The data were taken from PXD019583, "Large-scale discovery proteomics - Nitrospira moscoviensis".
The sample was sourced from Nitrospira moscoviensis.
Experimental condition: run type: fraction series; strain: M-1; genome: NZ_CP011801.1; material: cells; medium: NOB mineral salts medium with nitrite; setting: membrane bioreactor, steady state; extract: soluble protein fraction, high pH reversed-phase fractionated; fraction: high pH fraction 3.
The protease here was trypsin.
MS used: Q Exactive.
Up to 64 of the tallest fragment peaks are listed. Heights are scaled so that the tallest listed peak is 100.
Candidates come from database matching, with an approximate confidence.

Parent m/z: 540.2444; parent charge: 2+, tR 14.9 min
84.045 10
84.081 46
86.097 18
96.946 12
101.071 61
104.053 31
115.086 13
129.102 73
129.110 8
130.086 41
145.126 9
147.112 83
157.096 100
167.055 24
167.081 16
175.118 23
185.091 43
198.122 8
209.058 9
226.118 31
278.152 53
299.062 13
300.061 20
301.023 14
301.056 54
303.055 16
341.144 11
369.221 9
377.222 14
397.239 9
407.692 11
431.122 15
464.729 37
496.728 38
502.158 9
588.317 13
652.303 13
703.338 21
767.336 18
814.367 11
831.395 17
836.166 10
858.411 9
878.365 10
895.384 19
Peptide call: SPQDM[Oxidation]GAVMK, probability 99%
Modifications: oxidation on M5 | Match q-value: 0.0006 | Source protein: GatB/YqeY domain-containing protein (NITMOv2_1125, A0A0K2G9A9) | Protein positions: 114-123 | Taxon: Nitrospira moscoviensis | Neutral mass: 1078.474 Da | Stretches of unproven order: M5-A7
Marked peaks: 157.096 [a2]; 147.112 [y1]; 129.102 [y1-H2O]; 101.071 [immonium Q]; 278.152 [y2]; 84.081 [immonium K-NH3]; 185.091 [b2]; 130.086 [y1-NH3]; 496.728 [y9++]; 464.729 [y9-CH4SO++]; 104.053 [immonium M]; 226.118 [PQ internal]; 703.338 [y7-CH4SO]; 895.384 [y8]; 767.336 [y7]; 831.395 [y8-CH4SO]; 167.081 [b2-H2O]; 377.222 [y3]; 588.317 [y6-CH4SO]; 652.303 [y6]; 341.144 [PQD internal]; 878.365 [y8-NH3]; 84.045 [immonium Q-NH3]; 198.122 [PQ-CO internal]